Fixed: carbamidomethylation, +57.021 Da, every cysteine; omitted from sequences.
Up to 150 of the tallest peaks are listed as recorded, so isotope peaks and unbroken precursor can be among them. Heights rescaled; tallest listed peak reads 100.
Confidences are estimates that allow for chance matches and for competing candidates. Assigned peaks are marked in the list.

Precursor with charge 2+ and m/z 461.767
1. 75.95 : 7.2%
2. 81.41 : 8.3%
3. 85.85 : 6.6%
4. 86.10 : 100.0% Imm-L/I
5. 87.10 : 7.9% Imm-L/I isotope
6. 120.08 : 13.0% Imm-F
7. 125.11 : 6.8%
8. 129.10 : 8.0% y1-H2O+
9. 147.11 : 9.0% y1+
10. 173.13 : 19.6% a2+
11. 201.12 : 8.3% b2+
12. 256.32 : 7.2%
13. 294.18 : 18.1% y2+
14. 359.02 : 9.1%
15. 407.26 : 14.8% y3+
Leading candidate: LSDSILFK
Confidence in the match: 0.95
Share of listed intensity explained: 81%
Protein match: Lactose phosphotransferase system repressor (lacR2, A0A0H2ZPE4)
Position in protein: 236-243
Taxon: Streptococcus pneumoniae
Measured neutral mass: 921.519 Da
Residues whose order the peaks leave open: L1-S2, D3-I5

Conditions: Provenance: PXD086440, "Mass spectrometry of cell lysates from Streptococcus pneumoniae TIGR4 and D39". Species in the dataset: Streptococcus pneumoniae TIGR4 and Streptococcus pneumoniae D39. The proteins had been digested by trypsin. Instrument | Q Exactive HF.